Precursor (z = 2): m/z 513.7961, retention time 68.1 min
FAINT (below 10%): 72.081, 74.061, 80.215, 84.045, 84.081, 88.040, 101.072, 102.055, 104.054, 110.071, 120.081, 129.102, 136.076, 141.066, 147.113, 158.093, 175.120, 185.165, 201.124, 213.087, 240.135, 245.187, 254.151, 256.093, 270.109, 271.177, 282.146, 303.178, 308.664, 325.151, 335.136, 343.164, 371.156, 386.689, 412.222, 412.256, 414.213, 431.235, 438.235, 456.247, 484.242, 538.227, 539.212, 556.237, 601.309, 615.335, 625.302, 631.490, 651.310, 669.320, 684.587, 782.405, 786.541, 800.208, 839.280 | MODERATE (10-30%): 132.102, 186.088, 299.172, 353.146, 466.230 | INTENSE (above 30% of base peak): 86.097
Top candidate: NAIIPDGTII (confidence 98%)
PTMs: none
Molecular formula: C46H79N11O15
Calculated mass: 1025.5757 Da
Precursor error: +1.9 ppm
Matched intensity: 61%
Bonds covered: 5 of 9
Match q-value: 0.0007
Order taken from the database: N1-A2, P5-T8
Annotation: {"74.06": "T immonium", "86.10": "L/I immonium", "88.04": "D immonium", "132.10": "y1+", "158.09": "a2+", "186.09": "b2+", "213.09": "int(PD)", "245.19": "y2+", "270.11": "int(PDG)", "271.18": "a3+", "282.15": "b3-NH3+", "299.17": "b3+", "371.16": "int(PDGT)", "412.26": "b4+", "484.24": "int(PDGTI)", "615.34": "y6+", "782.41": "b8+"}

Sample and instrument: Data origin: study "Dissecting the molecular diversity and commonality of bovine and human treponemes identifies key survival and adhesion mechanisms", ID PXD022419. Conditions of this sample: organism: Treponema phagedenis; material: cell pellet. The digesting enzyme was trypsin. Instrument for these spectra: Q Exactive.